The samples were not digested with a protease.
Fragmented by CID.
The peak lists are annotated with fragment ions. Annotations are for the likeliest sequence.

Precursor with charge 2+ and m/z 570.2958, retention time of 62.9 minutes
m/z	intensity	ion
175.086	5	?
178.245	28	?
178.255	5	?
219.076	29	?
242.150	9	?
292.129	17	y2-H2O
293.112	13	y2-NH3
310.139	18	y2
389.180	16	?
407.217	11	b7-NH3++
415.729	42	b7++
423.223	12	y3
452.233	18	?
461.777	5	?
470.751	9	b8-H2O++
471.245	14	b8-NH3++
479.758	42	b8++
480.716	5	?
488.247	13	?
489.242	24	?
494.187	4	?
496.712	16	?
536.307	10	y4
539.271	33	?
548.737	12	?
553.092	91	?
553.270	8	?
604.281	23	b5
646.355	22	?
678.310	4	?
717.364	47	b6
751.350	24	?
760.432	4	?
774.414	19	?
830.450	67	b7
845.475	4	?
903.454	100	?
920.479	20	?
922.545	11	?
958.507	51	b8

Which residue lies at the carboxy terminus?
Y, tyrosine.

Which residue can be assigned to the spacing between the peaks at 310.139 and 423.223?
Gap 113.084: leucine or isoleucine (L/I), residue mass 113.084.

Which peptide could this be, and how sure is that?
RENGFLLQY [99%]

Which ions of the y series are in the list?
y2, y3 and y4.

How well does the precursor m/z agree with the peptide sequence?
That is an error of -0.1 ppm, since the calculated m/z is 570.2958.

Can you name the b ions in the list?
b5, b6, b7 and b8.

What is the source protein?
Pleckstrin homology domain-containing family M member 1 (PLEKHM1, Q9Y4G2), residues 806 to 814.